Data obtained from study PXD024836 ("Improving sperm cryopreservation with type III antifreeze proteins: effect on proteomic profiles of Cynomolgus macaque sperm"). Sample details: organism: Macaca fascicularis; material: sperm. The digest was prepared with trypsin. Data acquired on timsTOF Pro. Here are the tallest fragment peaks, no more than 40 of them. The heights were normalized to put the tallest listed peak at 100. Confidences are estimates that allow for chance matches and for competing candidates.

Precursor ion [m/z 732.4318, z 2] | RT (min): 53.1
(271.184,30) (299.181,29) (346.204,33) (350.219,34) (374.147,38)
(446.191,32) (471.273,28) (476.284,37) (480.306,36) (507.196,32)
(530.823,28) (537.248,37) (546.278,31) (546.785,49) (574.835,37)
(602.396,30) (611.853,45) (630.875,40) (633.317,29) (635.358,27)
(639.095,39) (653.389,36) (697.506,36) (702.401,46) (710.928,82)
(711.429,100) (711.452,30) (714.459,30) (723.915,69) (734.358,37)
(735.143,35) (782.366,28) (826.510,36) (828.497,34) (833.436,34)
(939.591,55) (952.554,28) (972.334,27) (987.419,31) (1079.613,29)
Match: no peptide assigned
Observed mass: 1462.849 Da